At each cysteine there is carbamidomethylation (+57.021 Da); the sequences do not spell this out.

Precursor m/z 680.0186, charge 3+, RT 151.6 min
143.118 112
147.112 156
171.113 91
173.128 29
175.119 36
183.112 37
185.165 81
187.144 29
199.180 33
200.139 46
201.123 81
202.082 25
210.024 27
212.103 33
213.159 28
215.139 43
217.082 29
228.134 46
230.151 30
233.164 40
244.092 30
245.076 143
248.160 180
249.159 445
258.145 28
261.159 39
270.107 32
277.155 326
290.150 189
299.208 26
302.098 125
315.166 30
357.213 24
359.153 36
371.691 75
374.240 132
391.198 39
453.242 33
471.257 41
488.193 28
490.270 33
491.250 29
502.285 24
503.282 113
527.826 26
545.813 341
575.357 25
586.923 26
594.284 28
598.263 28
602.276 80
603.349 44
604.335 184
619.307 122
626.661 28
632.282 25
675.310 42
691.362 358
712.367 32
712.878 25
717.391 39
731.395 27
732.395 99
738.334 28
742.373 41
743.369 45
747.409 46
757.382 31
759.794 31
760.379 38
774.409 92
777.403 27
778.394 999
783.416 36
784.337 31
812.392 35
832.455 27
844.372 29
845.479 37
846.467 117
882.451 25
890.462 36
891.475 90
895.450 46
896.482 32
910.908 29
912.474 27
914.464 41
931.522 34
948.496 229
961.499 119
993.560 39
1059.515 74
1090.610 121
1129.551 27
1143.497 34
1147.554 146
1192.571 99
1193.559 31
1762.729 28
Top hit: YLVGGLSGVDEGLSSTENLK
Estimated confidence: confident, 99%
PTMs: none; Elemental formula: C88H144N22O33; Share of listed intensity explained: 60%; Bond coverage: 14 of 19; Organism: Homo sapiens
Annotation: 143.12 [int(GL-CO)]; 147.11 [y1]; 171.11 [int(GL)]; 173.13 [int(LS-CO)]; 183.11 [int(LS-H2O)]; 185.17 [int(LV-CO)]; 200.14 [int(NL-CO)]; 201.12 [int(LS)]; 213.16 [int(LV)]; 217.08 [int(DE-CO)]; 228.13 [int(NL)]; 244.09 [int(EN)]; 245.08 [int(DE)]; 249.16 [a2]; 258.15 [int(GLS)]; 277.16 [b2]; 302.10 [int(DEG)]; 315.17 [int(GGLS)]; 357.21 [y3-NH3]; 359.15 [int(SGVD)]; 374.24 [y3]; 490.27 [b5]; 503.28 [y4]; 575.36 [a6]; 603.35 [b6]; 604.34 [y5]; 691.36 [y6]; 747.41 [b8]; 760.38 [y7-H2O]; 778.39 [y7]; 846.47 [b9]; 891.48 [y8]; 948.50 [y9]; 961.50 [b10]; 1129.55 [b12-H2O]; 1147.55 [b12]; 1192.57 [y11]

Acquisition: Sample: Homo sapiens. The sample: strain: LoVo. Protein cleavage by trypsin. Fragmented by HCD.